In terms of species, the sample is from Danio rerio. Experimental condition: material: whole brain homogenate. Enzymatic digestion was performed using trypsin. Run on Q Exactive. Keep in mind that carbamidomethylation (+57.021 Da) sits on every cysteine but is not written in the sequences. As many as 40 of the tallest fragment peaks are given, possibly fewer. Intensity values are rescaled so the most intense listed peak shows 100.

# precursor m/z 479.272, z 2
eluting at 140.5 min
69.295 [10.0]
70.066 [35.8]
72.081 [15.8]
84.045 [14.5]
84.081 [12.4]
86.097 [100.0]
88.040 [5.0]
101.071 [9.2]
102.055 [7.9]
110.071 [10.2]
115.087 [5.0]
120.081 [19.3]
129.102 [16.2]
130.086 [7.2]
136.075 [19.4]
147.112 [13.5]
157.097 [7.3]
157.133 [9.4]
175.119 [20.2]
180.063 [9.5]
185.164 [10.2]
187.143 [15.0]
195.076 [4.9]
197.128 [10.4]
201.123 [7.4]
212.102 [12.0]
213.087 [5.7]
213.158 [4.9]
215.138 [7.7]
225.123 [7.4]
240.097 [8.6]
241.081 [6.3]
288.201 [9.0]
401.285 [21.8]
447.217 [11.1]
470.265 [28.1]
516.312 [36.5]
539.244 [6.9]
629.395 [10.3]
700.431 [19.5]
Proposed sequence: QEAIDILR, probability 99%
Modifications: none | Elemental formula: C41H72N12O14 | Calculated mass: 956.5291 Da | Organism: Danio rerio | Neutral mass: 956.529 Da | Stretches of unproven order: Q1-E2
Marked peaks:
69.295 [10.0] = ?
70.066 [35.8] = ?
72.081 [15.8] = ?
84.045 [14.5] = immonium E-H2O
84.081 [12.4] = ?
86.097 [100.0] = immonium L/I
88.040 [5.0] = immonium D
101.071 [9.2] = a1
102.055 [7.9] = immonium E
110.071 [10.2] = ?
115.087 [5.0] = ?
120.081 [19.3] = ?
129.102 [16.2] = ?
130.086 [7.2] = ?
136.075 [19.4] = ?
147.112 [13.5] = ?
157.097 [7.3] = ?
157.133 [9.4] = ?
175.119 [20.2] = y1
180.063 [9.5] = ?
185.164 [10.2] = ?
187.143 [15.0] = ?
195.076 [4.9] = ?
197.128 [10.4] = ?
201.123 [7.4] = ?
212.102 [12.0] = ?
213.087 [5.7] = ?
213.158 [4.9] = ?
215.138 [7.7] = ?
225.123 [7.4] = ?
240.097 [8.6] = b2-H2O
241.081 [6.3] = b2-NH3
288.201 [9.0] = y2
401.285 [21.8] = y3
447.217 [11.1] = ?
470.265 [28.1] = prec-H2O(2+)
516.312 [36.5] = y4
539.244 [6.9] = b5-H2O
629.395 [10.3] = y5
700.431 [19.5] = y6